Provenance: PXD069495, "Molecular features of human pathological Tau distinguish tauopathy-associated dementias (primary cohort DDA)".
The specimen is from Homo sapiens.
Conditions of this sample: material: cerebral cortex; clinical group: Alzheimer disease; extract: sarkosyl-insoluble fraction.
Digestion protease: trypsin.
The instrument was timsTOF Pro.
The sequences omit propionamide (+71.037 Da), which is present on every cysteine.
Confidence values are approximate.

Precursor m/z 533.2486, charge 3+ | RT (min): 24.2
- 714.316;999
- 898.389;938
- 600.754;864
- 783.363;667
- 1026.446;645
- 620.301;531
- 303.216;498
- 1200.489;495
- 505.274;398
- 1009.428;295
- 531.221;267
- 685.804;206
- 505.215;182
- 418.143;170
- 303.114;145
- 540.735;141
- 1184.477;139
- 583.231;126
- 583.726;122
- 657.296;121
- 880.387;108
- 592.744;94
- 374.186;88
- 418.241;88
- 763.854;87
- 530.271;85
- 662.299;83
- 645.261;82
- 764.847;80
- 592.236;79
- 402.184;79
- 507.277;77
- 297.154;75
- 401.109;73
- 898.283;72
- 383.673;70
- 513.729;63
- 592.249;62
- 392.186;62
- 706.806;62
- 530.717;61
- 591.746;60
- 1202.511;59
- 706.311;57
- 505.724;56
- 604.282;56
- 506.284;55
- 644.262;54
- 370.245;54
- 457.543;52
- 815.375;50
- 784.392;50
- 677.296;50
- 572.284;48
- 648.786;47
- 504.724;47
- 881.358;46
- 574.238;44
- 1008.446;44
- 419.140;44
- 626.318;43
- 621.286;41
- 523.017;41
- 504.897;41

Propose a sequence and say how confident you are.
AVGGICQDYDSDKR
Reliability: 99%
Competing matches: n/a

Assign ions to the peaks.
303.216: y2
418.241: y3
505.274: y4
620.301: y5
783.363: y6
392.186: y6 2+
898.389: y7
1026.446: y8
513.729: y8 2+
1200.489: y9
600.754: y9 2+
657.296: y10 2+
685.804: y11 2+
714.316: y12 2+
763.854: y13 2+
572.284: b6
815.375: b8
383.673: y6-NH3 2+
880.387: y7-H2O
881.358: y7-NH3
1008.446: y8-H2O
1009.428: y8-NH3
504.724: y8-H2O 2+
505.215: y8-NH3 2+
591.746: y9-H2O 2+
592.236: y9-NH3 2+
648.786: y10-NH3 2+
677.296: y11-NH3 2+
303.114: internal-CQ
402.184: internal-GGIC
418.143: internal-CQD
531.221: internal-ICQD
592.249: y9-H2O 2+ isotope

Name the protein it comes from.
Copine-6 (CPNE6, O95741), residues 343 to 356.

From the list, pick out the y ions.
y2, y3, y4, y5, y6, y7, y8, y9, y10, y11, y12 and y13.

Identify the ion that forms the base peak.
Identity of m/z 714.316: y12 2+ - the last 12 residues (GGICQDYDSDKR), charge 2+.